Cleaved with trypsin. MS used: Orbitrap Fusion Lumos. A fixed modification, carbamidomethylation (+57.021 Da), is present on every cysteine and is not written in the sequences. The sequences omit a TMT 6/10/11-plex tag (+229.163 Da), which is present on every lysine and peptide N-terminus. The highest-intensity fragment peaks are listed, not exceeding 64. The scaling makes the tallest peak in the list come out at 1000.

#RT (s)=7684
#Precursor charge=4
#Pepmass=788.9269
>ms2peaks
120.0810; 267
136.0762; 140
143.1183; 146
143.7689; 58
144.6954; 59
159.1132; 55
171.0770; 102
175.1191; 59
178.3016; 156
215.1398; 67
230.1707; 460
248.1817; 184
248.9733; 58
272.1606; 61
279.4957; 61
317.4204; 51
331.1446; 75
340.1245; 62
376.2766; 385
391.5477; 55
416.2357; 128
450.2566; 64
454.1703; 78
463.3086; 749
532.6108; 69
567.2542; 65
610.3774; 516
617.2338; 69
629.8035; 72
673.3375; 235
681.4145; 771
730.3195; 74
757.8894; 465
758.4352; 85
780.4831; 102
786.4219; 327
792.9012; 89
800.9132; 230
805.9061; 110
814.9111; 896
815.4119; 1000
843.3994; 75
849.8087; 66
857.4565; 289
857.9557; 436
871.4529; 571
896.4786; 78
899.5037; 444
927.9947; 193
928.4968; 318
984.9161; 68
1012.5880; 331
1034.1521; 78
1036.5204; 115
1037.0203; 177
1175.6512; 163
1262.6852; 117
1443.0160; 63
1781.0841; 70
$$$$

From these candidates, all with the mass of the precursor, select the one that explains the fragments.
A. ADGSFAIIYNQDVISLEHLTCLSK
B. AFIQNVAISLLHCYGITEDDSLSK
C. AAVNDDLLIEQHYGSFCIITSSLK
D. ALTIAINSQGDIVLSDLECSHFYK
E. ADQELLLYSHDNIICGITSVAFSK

E, sequence ADQELLLYSHDNIICGITSVAFSK.

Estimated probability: 99%
Annotated peaks:
| m/z | ion |
|---|---|
| 815.4119 | b12 2+ 13C |
| 814.9111 | b12 2+ |
| 681.4145 | y4 |
| 463.3086 | y2 |
| 871.4529 | b13 2+ |
| 610.3774 | y3 |
| 757.8894 | b11 2+ |
| 230.1707 | whole tag |
| 899.5037 | b6 |
| 376.2766 | y1 |
| 1012.5880 | b7 |
| 786.4219 | b5 |
| 928.4968 | b14 2+ 13C |
| 120.0810 | immonium F |
| 673.3375 | b4 |
| 927.9947 | b14 2+ |
| 1037.0203 | b16 2+ 13C |
| 1175.6512 | b8 |
| 136.0762 | immonium Y |
| 416.2357 | b2 |
| 1262.6852 | b9 |
| 1036.5204 | b16 2+ |
| 805.9061 | b12-H2O 2+ |
| 780.4831 | y5 |
| 454.1703 | internal-SHDN |
| 331.1446 | internal-ICG |
| 215.1398 | internal-IT |
| 340.1245 | internal-SHD |
| 272.1606 | internal-GIT |